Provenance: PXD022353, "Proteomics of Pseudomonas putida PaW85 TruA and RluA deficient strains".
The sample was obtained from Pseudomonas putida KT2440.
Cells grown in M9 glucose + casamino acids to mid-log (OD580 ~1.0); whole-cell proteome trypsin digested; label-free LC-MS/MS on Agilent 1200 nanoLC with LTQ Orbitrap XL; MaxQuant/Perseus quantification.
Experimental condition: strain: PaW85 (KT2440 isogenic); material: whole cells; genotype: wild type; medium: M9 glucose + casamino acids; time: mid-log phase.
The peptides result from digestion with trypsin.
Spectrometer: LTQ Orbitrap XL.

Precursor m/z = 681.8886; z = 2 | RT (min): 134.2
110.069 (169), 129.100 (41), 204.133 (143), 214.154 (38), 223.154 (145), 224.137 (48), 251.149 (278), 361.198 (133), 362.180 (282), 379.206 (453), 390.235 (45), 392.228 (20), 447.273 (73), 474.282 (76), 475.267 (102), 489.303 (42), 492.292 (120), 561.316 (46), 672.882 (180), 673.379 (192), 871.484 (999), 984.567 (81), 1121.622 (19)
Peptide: QLHIPLGDVSVGK
Estimated probability: 0.99
Not ruled out: none
PTMs: none
Formula: C61H103N17O18
Theoretical neutral mass: 1361.7667 Da
Explained intensity: 98%
Source protein: Ribose-phosphate pyrophosphokinase (prs, Q88PX6)
Precursor neutral mass: 1361.763 Da
Ion assignments:
m/z 110.069: H immonium
m/z 129.100: y1-H2O
m/z 204.133: y2
m/z 214.154: a2
m/z 223.154: internal LH-CO
m/z 224.137: b2-H2O
m/z 251.149: internal LH
m/z 361.198: b3-H2O
m/z 362.180: b3-NH3
m/z 379.206: b3
m/z 390.235: y4
m/z 474.282: b4-H2O
m/z 475.267: b4-NH3
m/z 489.303: y5
m/z 492.292: b4
m/z 561.316: y11++
m/z 672.882: parent-H2O++
m/z 673.379: parent-NH3++
m/z 871.484: y9
m/z 984.567: y10
m/z 1121.622: y11